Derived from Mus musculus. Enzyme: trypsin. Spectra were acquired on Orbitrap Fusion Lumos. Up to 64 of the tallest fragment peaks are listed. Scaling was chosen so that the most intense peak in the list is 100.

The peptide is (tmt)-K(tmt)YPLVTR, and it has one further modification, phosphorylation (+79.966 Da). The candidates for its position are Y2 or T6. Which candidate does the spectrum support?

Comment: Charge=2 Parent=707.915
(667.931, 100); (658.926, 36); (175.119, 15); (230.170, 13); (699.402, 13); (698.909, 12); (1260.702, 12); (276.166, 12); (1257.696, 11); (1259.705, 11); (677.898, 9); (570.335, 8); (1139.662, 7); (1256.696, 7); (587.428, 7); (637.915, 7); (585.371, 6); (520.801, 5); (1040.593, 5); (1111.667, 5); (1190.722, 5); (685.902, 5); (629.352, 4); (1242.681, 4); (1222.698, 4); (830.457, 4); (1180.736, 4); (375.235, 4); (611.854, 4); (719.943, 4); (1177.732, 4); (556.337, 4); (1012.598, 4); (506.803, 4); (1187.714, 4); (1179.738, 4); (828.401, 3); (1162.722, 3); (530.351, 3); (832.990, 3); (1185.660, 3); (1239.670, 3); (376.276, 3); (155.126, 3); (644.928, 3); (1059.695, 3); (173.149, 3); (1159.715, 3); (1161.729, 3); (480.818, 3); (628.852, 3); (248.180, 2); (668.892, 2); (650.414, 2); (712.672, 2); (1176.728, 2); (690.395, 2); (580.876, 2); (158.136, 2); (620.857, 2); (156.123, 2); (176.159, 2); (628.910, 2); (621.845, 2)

The residue carrying it is Y2: (tmt)-K(tmt)Y(ph)PLVTR. For y2 at 276.166, b5 2+ at 570.335 and b5 at 1139.662, Y2 gives a match and placement on T6 gives none.

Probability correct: 98%
Fragment matches:
- 175.119: y1
- 276.166: y2
- 375.235: y3
- 585.371: y5
- 828.401: y6
- 587.428: b1
- 830.457: b2
- 1040.593: b4
- 520.801: b4 2+
- 1139.662: b5
- 570.335: b5 2+
- 620.857: b6 2+
- 1222.698: b6-H2O
- 611.854: b6-H2O 2+
- 1012.598: a4
- 1111.667: a5
- 658.926: precursor-H3PO4 2+
- 698.909: precursor-H2O 2+
- 699.402: precursor-NH3 2+
- 230.170: cleaved tag